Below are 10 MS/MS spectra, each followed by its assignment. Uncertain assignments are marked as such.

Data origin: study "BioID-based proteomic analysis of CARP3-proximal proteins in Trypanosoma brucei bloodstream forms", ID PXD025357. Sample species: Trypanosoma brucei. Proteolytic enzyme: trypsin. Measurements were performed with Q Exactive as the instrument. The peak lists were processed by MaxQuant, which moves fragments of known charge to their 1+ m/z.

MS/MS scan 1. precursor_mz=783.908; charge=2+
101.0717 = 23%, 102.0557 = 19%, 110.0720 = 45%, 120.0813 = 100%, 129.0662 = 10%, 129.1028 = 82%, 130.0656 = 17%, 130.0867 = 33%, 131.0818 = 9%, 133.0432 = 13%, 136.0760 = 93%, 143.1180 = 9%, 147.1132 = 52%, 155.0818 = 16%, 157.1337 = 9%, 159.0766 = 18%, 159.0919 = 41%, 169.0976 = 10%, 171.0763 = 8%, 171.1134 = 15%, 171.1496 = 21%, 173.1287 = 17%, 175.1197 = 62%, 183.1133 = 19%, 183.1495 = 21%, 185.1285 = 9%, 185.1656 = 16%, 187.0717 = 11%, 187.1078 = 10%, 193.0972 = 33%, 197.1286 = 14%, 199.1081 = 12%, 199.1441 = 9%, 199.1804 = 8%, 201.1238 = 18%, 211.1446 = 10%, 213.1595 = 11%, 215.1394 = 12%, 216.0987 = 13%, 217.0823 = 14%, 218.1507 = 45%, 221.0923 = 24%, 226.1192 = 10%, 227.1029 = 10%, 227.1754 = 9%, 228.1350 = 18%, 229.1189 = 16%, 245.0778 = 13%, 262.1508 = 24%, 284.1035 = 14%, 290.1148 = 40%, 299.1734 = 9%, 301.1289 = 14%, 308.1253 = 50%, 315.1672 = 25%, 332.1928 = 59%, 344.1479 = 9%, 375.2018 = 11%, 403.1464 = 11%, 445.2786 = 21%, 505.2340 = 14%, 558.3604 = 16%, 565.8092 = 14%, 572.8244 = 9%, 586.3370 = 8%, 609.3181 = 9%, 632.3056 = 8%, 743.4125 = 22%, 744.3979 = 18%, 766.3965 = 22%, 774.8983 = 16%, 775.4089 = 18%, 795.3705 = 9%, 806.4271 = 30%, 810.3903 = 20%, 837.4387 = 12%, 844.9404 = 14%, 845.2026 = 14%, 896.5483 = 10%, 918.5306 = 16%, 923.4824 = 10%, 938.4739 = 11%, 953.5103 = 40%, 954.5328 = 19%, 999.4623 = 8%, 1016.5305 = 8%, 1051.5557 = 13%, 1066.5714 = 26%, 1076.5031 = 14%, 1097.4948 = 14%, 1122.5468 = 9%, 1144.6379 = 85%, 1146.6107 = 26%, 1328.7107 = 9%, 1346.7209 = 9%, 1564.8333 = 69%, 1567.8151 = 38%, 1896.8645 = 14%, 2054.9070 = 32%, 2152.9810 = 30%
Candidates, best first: {"GYSLPEPIQLLNAK with an aluminium ion in place of three protons (+23.958 Da) (unlocalised)": "very likely, 90%"}
Labelled peaks: 101.07 [Q immonium]; 129.10 [y1-H2O]; 130.09 [y1-NH3]; 136.08 [Y immonium]; 147.11 [y1]; 193.10 [a2]; 201.12 [y2-NH3]; 218.15 [y2]; 221.09 [b2]; 290.11 [b3-H2O]; 299.17 [internal LNA]; 308.13 [b3]; 315.17 [y3-NH3]; 332.19 [y3]; 445.28 [y4]; 558.36 [y5]; 774.90 [prec-H2O^2]; 775.41 [prec-NH3^2]; 896.55 [y8]; 1122.55 [b10]; 1146.61 [y10]; 1328.71 [y12-H2O]; 1346.72 [y12]

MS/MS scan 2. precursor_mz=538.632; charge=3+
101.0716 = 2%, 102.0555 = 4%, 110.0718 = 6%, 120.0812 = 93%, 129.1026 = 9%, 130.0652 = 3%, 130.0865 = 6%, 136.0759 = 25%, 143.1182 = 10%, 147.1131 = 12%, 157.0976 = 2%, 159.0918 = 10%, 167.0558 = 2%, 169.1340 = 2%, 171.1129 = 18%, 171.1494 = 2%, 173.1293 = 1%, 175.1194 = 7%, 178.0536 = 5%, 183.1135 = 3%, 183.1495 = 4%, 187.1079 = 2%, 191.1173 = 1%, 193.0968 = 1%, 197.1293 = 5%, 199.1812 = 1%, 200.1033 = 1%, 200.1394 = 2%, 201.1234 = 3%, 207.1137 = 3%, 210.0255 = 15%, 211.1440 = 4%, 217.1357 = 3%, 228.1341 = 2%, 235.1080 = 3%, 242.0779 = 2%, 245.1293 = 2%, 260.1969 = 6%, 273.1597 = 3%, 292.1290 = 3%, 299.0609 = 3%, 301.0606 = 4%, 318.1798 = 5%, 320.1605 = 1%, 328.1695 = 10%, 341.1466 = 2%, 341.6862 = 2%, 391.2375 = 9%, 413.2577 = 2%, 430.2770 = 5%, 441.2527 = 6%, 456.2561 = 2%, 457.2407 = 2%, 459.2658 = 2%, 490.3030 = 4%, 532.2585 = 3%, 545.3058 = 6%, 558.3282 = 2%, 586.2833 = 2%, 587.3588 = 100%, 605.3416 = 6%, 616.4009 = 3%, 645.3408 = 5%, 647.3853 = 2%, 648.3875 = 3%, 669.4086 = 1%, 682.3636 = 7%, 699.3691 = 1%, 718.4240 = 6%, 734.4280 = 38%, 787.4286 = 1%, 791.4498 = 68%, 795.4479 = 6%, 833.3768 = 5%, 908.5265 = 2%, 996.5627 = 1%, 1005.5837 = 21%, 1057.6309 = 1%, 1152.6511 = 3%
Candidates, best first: {"VGYAAFPIIHN[Deamidated]GVVR": "near certain, 98%"}
Labelled peaks: 110.07 [H immonium]; 120.08 [F immonium]; 129.10 [a2]; 136.08 [Y immonium]; 157.10 [b2]; 175.12 [y1]; 273.16 [y5^2]; 292.13 [internal GYA]; 320.16 [b3]; 341.69 [y6^2]; 430.28 [y4]; 545.31 [y5]; 682.36 [y6]; 795.45 [y7]; 908.53 [y8]; 1005.58 [y9]; 1152.65 [y10]

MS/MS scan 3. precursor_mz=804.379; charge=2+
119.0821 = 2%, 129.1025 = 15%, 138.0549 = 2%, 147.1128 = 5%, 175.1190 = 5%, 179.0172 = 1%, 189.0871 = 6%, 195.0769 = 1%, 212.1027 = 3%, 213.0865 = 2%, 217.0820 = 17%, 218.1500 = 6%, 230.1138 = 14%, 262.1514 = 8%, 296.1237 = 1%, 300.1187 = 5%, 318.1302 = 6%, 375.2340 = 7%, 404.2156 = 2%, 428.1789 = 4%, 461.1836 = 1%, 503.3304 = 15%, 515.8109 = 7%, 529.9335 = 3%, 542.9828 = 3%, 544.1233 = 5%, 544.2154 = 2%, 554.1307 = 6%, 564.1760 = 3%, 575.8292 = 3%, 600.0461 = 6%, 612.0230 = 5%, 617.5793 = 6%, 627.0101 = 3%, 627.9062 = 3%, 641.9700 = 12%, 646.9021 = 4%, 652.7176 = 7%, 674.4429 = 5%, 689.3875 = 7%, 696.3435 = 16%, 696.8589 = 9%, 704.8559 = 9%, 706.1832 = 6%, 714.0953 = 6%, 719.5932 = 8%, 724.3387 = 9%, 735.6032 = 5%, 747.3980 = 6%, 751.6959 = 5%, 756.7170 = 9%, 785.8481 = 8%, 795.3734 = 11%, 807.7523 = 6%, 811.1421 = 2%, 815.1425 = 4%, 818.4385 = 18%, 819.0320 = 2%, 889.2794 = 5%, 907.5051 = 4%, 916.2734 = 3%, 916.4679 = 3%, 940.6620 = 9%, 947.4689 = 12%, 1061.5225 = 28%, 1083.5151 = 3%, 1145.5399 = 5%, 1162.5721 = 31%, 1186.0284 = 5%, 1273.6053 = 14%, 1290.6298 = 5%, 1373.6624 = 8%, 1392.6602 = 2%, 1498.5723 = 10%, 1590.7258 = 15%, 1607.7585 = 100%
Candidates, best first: {"SETQTNEAEDKLSR": "near certain, 99%"}
Labelled peaks: 175.12 [y1]; 189.09 [a2]; 217.08 [b2]; 262.15 [y2]; 300.12 [b3-H2O]; 318.13 [b3]; 375.23 [y3]; 428.18 [b4-H2O]; 503.33 [y4]; 696.34 [y12^2]; 747.40 [y6]; 795.37 [prec-H2O^2]; 818.44 [y7]; 1061.52 [y9]; 1145.54 [y10-NH3]; 1162.57 [y10]; 1273.61 [y11-NH3]; 1290.63 [y11]; 1373.66 [y12-H2O]; 1607.76 [prec]

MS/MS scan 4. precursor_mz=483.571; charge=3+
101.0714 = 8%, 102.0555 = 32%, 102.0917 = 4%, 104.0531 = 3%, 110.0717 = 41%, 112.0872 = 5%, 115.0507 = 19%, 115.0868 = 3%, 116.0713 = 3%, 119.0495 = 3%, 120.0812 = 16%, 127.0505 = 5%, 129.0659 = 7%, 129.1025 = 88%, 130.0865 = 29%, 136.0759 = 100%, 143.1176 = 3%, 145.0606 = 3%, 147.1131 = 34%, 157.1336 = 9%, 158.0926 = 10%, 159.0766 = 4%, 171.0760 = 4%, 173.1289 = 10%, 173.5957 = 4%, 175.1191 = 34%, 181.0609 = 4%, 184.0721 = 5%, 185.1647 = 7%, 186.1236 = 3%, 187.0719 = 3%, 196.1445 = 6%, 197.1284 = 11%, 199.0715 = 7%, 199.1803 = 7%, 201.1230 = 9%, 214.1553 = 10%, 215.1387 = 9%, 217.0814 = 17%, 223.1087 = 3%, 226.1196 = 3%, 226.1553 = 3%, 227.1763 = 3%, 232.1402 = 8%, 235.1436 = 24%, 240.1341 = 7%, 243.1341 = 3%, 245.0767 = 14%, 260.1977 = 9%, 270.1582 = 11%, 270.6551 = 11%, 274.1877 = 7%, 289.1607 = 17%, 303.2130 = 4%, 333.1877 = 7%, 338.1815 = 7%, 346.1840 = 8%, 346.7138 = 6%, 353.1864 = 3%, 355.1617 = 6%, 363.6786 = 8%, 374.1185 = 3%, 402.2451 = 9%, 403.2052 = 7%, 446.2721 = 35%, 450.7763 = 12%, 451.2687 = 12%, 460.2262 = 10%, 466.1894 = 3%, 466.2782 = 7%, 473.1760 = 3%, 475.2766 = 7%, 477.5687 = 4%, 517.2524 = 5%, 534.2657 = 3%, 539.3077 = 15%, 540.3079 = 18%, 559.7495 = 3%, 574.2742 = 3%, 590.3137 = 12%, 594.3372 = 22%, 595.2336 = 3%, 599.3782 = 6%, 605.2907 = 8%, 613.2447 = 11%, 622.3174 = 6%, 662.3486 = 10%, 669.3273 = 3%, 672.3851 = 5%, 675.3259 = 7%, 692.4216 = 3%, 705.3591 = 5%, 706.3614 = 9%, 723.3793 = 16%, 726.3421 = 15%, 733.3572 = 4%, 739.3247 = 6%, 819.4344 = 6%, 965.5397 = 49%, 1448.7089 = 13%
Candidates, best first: {"Q[Ammonia-loss]KDEELEQYRK": "likely, 75%"}
Labelled peaks: 101.07 [Q immonium]; 102.06 [E immonium]; 112.09 [R-NH3 immonium]; 129.10 [y1-H2O]; 130.09 [y1-NH3]; 136.08 [Y immonium]; 147.11 [y1]; 223.11 [b2-NH3]; 240.13 [b2]; 289.16 [y4-NH3^2]; 303.21 [y2]; 353.19 [y5-H2O^2]; 355.16 [b3]; 374.12 [internal DEE]; 466.19 [b4-H2O]; 466.28 [y3]; 477.57 [prec-H2O^3]; 594.34 [y4]; 595.23 [b5-H2O]; 605.29 [y9^2]; 613.24 [b5]; 723.38 [y5]; 819.43 [y6-NH3]; 1448.71 [prec]

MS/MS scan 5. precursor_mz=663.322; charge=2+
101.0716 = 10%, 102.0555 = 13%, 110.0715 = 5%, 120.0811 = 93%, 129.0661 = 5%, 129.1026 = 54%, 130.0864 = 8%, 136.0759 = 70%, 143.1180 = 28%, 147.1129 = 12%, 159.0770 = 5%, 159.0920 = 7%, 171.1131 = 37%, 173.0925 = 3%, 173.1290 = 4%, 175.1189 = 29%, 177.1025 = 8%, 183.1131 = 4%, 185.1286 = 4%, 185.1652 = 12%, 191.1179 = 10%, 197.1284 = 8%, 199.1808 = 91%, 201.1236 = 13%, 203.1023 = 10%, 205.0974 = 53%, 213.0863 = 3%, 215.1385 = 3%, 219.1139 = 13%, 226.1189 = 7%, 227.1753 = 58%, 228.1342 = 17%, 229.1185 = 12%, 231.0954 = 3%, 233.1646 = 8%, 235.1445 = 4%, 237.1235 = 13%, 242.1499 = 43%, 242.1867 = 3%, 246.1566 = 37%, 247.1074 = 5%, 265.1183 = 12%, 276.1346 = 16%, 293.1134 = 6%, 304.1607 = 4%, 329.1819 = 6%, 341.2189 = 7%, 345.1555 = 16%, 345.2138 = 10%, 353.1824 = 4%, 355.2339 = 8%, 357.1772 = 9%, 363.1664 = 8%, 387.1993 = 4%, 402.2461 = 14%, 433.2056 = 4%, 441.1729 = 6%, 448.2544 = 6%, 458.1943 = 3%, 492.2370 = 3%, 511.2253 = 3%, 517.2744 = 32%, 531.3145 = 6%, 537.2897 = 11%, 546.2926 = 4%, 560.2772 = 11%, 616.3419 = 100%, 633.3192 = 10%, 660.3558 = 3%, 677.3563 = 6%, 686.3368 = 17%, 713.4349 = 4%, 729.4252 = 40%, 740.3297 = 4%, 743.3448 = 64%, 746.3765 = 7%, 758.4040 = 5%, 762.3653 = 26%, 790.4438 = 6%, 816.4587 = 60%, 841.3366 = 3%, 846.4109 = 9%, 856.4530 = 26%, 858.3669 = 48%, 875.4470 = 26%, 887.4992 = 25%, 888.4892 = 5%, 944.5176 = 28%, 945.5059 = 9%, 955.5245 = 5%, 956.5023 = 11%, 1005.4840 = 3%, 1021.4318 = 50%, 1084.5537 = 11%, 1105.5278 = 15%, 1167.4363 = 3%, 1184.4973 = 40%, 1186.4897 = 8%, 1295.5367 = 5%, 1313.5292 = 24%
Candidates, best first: {"FATELESLEER isolated at M+2": "very likely, 85%"}
Labelled peaks: 102.06 [E immonium]; 120.08 [F immonium]; 175.12 [y1]; 191.12 [a2]; 219.11 [b2]; 304.16 [y2]; 433.21 [y3]; 546.29 [y4]; 633.32 [y5]; 762.37 [y6]; 875.45 [y7]; 1105.53 [y9]

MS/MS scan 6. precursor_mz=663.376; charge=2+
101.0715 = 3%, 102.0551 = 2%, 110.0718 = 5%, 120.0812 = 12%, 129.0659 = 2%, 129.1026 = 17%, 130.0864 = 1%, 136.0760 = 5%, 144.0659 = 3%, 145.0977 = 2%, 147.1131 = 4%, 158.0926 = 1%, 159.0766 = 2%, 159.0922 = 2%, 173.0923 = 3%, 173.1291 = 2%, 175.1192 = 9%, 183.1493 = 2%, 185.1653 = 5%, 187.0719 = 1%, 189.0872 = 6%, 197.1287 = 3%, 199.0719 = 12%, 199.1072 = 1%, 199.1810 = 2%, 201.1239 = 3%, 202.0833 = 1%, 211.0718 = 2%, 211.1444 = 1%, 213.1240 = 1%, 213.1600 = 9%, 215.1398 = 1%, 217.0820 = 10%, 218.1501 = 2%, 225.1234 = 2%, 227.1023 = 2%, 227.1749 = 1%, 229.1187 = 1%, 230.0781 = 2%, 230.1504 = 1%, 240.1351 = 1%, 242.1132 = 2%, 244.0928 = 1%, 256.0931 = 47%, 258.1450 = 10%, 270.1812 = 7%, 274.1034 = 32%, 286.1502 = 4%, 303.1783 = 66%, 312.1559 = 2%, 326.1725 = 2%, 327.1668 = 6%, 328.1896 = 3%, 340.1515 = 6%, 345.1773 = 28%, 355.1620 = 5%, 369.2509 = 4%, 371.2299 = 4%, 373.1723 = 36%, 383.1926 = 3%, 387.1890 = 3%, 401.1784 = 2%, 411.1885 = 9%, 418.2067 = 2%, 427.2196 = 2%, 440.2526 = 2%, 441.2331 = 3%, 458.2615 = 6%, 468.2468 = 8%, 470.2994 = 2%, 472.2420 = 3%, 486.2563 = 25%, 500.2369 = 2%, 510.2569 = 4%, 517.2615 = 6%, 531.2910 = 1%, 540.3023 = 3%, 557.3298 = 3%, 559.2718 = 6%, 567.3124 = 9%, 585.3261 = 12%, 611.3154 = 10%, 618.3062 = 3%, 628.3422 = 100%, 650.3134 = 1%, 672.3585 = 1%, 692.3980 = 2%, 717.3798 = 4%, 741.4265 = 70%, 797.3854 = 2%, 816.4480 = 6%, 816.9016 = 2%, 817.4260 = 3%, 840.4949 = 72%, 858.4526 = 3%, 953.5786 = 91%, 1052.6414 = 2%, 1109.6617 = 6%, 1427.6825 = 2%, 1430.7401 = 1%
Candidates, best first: {"DTGVLVIPLDQR": "near certain, 99%"}
Labelled peaks: 101.07 [Q immonium]; 158.09 [y1-NH3]; 159.08 [internal TG]; 175.12 [y1]; 183.15 [internal IP-CO]; 185.17 [internal VL-CO]; 189.09 [a2]; 199.07 [b2-H2O]; 201.12 [internal LD-CO]; 211.14 [internal IP]; 213.16 [internal VL]; 217.08 [b2]; 229.12 [internal LD]; 240.14 [internal TGV-H2O]; 244.09 [internal DQ]; 256.09 [b3-H2O]; 258.15 [internal TGV]; 270.18 [internal GVL]; 274.10 [b3]; 286.15 [y2-NH3]; 303.18 [y2]; 326.17 [internal PLD]; 345.18 [a4]; 355.16 [b4-H2O]; 369.25 [internal GVLV]; 371.23 [internal TGVL]; 373.17 [b4]; 401.18 [y3-NH3]; 418.21 [y3]; 458.26 [a5]; 468.25 [b5-H2O]; 486.26 [b5]; 531.29 [y4]; 557.33 [a6]; 567.31 [b6-H2O]; 585.33 [b6]; 611.32 [y5-NH3]; 628.34 [y5]; 741.43 [y6]; 840.49 [y7]; 953.58 [y8]; 1052.64 [y9]; 1109.66 [y10]

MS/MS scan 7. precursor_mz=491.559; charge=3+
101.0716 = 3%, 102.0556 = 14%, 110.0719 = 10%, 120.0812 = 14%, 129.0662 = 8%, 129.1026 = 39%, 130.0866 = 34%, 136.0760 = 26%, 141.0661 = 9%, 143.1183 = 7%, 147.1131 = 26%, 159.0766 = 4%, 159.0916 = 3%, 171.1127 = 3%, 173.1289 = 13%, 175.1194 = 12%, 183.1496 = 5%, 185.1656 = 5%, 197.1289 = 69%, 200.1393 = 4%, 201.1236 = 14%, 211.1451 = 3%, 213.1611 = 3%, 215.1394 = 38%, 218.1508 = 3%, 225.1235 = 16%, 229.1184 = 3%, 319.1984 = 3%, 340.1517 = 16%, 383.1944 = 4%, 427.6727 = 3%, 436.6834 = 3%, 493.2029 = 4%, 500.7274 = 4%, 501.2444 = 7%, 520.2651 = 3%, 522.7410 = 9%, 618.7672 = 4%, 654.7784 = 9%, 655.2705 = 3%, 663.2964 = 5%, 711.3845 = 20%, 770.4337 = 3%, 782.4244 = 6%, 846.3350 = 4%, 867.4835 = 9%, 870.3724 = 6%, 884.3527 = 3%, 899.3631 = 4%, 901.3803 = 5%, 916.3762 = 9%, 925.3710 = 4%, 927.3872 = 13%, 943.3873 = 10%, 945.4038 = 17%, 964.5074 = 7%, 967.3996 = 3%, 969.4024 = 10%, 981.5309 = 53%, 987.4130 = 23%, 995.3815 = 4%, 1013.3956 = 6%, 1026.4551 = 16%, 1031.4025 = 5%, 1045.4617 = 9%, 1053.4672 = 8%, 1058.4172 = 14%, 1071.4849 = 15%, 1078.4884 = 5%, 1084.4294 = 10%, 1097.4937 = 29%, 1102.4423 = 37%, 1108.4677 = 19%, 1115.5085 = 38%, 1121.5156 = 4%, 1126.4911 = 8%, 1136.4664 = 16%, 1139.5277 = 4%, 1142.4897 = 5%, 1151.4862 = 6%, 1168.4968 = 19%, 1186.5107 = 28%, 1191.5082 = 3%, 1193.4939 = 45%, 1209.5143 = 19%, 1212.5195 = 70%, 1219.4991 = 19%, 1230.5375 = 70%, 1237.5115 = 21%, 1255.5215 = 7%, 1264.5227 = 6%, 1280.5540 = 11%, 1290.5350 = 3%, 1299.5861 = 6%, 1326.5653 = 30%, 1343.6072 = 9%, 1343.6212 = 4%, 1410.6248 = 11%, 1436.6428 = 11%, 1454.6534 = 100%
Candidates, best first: {"ELDAVVVTC[Carbamidomethyl]ETAK, carrying a calcium ion in place of two protons (+37.947 Da) at an undetermined site": "very likely, 90%"}
Labelled peaks: 102.06 [a1]; 129.10 [y1-H2O]; 130.09 [y1-NH3]; 147.11 [y1]; 200.14 [y2-H2O]; 201.12 [y2-NH3]; 215.14 [a2]; 218.15 [y2]; 225.12 [b2-H2O]; 319.20 [y3]; 340.15 [b3-H2O]; 522.74 [y9^2]; 846.34 [y7]; 927.39 [y8-H2O]; 945.40 [y8]; 1026.46 [y9-H2O]; 1097.49 [y10-H2O]; 1115.51 [y10]; 1136.47 [b10-H2O]; 1212.52 [y11-H2O]; 1230.54 [y11]; 1237.51 [b11-H2O]; 1255.52 [b11]; 1326.57 [b12]; 1343.62 [y12]

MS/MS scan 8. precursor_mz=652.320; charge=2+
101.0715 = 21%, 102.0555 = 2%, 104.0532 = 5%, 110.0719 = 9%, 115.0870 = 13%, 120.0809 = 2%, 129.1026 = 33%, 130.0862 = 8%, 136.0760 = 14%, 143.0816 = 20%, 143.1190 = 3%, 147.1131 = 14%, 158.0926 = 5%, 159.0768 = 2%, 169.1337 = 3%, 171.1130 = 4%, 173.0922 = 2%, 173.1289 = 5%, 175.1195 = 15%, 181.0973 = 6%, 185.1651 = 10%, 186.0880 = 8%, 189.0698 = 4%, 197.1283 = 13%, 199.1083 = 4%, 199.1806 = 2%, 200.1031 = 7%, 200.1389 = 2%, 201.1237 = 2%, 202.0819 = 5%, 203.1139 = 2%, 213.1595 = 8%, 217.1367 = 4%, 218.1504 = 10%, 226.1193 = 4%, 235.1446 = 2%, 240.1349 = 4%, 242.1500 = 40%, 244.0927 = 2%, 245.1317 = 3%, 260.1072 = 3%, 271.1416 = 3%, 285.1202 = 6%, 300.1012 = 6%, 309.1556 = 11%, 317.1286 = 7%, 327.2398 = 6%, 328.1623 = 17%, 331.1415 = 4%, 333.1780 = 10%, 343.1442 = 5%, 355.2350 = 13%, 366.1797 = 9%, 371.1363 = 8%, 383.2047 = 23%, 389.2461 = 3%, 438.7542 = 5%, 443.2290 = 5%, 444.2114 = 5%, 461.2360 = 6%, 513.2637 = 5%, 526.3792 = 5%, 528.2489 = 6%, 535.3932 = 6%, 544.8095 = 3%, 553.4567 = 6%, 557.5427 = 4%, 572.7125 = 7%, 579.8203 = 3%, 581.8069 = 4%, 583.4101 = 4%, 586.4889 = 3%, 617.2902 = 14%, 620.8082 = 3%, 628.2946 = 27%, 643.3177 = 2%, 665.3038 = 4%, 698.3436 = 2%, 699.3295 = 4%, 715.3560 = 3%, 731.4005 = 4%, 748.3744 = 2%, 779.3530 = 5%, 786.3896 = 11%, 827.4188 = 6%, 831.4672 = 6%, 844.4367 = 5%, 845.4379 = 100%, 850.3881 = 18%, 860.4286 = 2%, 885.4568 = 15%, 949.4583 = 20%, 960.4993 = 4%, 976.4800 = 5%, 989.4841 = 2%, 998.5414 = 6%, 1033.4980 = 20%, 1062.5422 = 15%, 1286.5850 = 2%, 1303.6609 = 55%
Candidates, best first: {"AAQGMPTSVQN[Deamidated]AK": "near certain, 99%"}
Labelled peaks: 101.07 [Q immonium]; 104.05 [M immonium]; 115.09 [a2]; 129.10 [y1-H2O]; 130.09 [y1-NH3]; 143.08 [b2]; 147.11 [y1]; 200.14 [y2-H2O]; 201.12 [y2-NH3]; 218.15 [y2]; 271.14 [b3]; 317.13 [internal QGM]; 328.16 [b4]; 333.18 [y3]; 366.18 [y7-NH3^2]; 443.23 [y4-H2O]; 444.21 [y4-NH3]; 461.24 [y4]; 628.29 [internal PTSVQN[Deamidated]]; 643.32 [prec-H2O^2]; 845.44 [y8]; 976.48 [y9]; 1033.50 [y10]

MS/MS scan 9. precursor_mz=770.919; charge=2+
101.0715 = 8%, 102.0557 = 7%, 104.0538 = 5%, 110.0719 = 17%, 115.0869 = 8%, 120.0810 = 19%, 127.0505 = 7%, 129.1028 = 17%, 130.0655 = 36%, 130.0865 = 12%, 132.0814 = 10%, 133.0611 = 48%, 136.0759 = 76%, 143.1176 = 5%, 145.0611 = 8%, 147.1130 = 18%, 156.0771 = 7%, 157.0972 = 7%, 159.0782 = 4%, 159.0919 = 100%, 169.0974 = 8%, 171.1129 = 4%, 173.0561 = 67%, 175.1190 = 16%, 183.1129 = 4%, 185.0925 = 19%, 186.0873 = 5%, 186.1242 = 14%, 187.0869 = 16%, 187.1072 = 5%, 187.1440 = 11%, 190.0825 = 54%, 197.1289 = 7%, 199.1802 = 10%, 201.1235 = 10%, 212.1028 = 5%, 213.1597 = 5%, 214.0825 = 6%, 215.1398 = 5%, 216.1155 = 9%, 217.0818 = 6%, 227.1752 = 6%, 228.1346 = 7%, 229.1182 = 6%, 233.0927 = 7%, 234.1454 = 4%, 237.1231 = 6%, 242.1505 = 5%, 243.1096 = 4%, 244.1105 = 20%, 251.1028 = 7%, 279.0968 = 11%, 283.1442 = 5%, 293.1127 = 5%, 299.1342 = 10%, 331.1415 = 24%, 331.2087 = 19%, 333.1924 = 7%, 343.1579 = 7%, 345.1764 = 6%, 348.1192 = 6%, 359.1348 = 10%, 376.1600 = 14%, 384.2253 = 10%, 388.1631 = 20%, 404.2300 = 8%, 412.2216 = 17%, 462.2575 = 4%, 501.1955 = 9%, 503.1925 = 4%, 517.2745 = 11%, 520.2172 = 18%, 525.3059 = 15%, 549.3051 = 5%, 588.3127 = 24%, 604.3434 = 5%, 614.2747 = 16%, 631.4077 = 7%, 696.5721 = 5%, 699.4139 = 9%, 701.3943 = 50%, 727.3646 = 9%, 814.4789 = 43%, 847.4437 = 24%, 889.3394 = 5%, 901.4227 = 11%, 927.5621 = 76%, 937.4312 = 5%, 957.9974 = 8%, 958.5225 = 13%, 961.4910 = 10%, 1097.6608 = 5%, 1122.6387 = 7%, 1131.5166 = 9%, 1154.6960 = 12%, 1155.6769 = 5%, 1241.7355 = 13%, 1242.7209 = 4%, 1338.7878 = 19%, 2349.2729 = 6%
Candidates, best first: {"ADP[Oxidation]SGGILIIAADVGR": "likely, 65%"}
Labelled peaks: 159.08 [a2]; 175.12 [y1]; 228.13 [internal GGI]; 331.21 [y3]; 501.20 [b6]; 517.27 [y5]; 588.31 [y6]; 614.27 [b7]; 701.39 [y7]; 727.36 [b8]; 814.48 [y8]; 927.56 [y9]; 1097.66 [y11]; 1154.70 [y12]; 1241.74 [y13]

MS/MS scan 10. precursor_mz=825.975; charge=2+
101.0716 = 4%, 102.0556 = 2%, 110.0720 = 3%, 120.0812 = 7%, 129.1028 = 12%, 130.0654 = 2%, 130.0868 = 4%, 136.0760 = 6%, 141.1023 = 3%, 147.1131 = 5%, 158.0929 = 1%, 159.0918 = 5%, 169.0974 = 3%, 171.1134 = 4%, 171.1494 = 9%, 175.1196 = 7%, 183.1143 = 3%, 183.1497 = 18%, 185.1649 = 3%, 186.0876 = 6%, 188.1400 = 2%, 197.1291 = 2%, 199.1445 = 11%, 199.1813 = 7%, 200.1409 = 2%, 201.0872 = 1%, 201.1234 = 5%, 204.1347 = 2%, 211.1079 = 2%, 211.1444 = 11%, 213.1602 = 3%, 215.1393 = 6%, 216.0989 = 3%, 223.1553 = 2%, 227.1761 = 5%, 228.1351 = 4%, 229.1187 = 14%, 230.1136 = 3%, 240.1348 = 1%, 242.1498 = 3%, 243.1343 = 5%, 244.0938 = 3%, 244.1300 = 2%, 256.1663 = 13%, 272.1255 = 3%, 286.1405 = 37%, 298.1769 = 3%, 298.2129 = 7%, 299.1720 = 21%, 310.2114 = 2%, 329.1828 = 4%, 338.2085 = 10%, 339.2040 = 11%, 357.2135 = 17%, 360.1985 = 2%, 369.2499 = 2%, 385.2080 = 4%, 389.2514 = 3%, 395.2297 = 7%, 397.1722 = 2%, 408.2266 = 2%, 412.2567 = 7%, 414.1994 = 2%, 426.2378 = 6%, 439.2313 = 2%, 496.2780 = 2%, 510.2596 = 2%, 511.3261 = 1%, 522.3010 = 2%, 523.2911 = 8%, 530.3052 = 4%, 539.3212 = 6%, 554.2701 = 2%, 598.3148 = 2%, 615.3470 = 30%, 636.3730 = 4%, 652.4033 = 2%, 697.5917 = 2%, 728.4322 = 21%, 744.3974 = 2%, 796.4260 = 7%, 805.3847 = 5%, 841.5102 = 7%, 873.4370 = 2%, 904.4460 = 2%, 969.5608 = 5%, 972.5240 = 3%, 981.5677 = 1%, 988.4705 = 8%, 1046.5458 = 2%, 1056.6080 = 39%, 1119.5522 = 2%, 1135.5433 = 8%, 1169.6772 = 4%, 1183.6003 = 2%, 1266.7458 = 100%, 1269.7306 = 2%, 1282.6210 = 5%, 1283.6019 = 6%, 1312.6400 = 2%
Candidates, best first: {"IN[Deamidated]GVPISQILPETLR": "near certain, 98%"}
Labelled peaks: 101.07 [Q immonium]; 102.06 [E immonium]; 158.09 [y1-NH3]; 175.12 [y1]; 183.15 [internal PI-CO]; 197.13 [internal VP]; 199.18 [internal IL-CO]; 201.12 [a2]; 211.11 [b2-H2O]; 211.14 [internal PI]; 215.14 [internal TL]; 216.10 [internal SQ]; 227.18 [internal IL]; 229.12 [b2]; 242.15 [internal QI]; 272.13 [internal N[Deamidated]GV]; 286.14 [b3]; 298.18 [internal PIS]; 310.21 [internal VPI]; 329.18 [internal ISQ]; 357.21 [a4]; 385.21 [b4]; 389.25 [y3]; 412.26 [y7-H2O^2]; 426.24 [internal PISQ]; 539.32 [internal PISQI]; 598.31 [y5-NH3]; 615.35 [y5]; 652.40 [internal PISQIL]; 728.43 [y6]; 841.51 [y7]; 1056.61 [y9]; 1266.75 [y11]